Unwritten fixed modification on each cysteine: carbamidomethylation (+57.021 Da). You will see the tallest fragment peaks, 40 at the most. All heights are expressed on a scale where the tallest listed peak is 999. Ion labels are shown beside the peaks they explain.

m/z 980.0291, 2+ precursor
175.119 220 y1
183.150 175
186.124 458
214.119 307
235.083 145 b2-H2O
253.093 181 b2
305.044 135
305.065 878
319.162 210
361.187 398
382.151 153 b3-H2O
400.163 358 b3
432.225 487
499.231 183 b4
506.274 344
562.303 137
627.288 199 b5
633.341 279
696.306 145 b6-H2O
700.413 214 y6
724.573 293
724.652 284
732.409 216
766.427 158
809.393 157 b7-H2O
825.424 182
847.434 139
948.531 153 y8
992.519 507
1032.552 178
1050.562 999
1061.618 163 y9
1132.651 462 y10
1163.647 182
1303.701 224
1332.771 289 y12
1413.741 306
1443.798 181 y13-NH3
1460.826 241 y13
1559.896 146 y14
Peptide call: [+27.9949]-HSFVQSLALFTPALFPR
Estimated probability: 0.60
Other contenders: HS[+27.9949]FVQSLALFTPALFPR 0.30
Protein: Angiotensinogen (Agt, P11859) | Location: 211-227 | Species: Mus musculus | Neutral mass: 1958.044 Da

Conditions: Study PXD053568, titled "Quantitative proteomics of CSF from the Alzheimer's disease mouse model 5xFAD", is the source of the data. In terms of species, the sample is from Mus musculus. The sample: material: cerebrospinal fluid. The sample was digested using trypsin. Precursors were fragmented using HCD; instrument: Q Exactive HF.